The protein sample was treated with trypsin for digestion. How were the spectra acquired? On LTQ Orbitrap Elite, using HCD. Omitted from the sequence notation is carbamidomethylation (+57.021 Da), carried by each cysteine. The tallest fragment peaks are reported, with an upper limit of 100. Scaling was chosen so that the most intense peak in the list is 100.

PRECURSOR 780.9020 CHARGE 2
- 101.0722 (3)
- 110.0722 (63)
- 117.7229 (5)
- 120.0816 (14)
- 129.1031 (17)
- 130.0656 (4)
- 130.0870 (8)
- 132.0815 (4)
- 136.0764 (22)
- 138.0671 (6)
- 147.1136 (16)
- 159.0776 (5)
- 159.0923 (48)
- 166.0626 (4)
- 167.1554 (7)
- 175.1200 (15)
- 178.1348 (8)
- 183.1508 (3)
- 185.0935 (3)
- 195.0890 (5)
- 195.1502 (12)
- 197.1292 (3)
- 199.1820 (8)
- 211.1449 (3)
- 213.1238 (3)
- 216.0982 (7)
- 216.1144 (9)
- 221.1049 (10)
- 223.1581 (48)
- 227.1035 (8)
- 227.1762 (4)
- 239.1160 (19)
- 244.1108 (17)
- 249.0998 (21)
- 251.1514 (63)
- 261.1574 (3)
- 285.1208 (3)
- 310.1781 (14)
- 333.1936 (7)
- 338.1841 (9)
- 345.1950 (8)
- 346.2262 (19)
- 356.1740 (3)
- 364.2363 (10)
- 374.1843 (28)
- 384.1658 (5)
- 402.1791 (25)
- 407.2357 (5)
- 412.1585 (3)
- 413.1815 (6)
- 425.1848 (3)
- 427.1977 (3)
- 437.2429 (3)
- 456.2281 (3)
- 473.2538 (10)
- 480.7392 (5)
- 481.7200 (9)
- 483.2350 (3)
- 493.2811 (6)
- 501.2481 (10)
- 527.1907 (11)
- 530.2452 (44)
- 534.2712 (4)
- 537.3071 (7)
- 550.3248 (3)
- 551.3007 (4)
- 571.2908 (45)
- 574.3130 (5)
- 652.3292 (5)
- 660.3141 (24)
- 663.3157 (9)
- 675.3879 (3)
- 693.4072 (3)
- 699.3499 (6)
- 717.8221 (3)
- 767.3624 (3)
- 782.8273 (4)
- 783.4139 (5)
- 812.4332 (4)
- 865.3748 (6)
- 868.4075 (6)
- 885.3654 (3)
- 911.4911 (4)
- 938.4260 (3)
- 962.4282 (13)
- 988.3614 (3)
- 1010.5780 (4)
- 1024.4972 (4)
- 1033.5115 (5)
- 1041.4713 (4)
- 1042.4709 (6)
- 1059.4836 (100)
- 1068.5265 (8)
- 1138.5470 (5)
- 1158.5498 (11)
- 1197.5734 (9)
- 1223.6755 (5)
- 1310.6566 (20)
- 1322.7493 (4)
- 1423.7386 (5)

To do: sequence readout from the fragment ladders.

The precursor at m/z 780.9020, charge 2+, has a neutral mass of 1559.789 Da.

Start at 19.018 (water plus a proton) and follow the y series from the C-terminus:
y1 147.1136: +128.0958 = K
y2 310.1781: +163.0645 = Y
y4 537.3071: +227.1290 = a mass that would fit A + R, or L/I + N, or Q + V
y5 652.3292: +115.0221 = D
y6 767.3624: +115.0332 = D
y7 868.4075: +101.0451 = T
y9 1068.5265: +200.1190 = a mass that would fit L/I + S, or T + V
y10 1197.5734: +129.0469 = E
y11 1310.6566: +113.0832 = L/I
y12 1423.7386: +113.0820 = L/I
Remainder from the last y ion to MH+: 137.06 = H

The b series goes from the N-terminus, and its starting value is a proton (1.007):
b2 251.1514: +250.1441 = a mass that would fit H + L/I
b3 364.2363: +113.0849 = L/I
b4 493.2811: +129.0448 = E
b ion 1024.4972: +531.2161 = residues left unassigned
b ion 1138.5470: +114.0498 = N
Remainder from the last b ion to MH+ minus water: 404.24 = residues left unassigned

Across the two ladders, b 1138.5470 to the complement of y 310.1781: 113.08 = L/I

Reading, N- to C-terminus: HLLE[200.1190]TDDNLYK (unresolved stretches are given as masses). I and L are not distinguished.

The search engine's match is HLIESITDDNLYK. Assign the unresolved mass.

200.1190 = SI (calculated 200.116)
Total: 1559.783 Da calculated, 1559.789 Da from the precursor.

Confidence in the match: very strong
Assigned peaks: 110.0722 is H immonium, 251.1514 is b(2), 223.1581 is a(2), 136.0764 is Y immonium, 1310.6566 is y(11), 346.2262 is b(3)-H2O, 129.1031 is y(1)-H2O, 147.1136 is y(1), 310.1781 is y(2), 364.2363 is b(3), 1197.5734 is y(10), 130.0870 is y(1)-NH3, 1068.5265 is y(9), 537.3071 is y(4), 868.4075 is y(7), 493.2811 is b(4), 652.3292 is y(5), 1138.5470 is b(10), 1423.7386 is y(12), 1024.4972 is b(9), 767.3624 is y(6), 675.3879 is b(6)-H2O
Looks chimeric with: SAGWVPPSDEEMVR [z=2] - 159.0776 is b(2), 175.1200 is y(1), 216.0982 is b(3), 402.1791 is b(4), 501.2481 is b(5), 534.2712 is y(4), 663.3157 is y(5), 865.3748 is y(7), 962.4282 is y(8), 1059.4836 is y(9), 1158.5498 is y(10)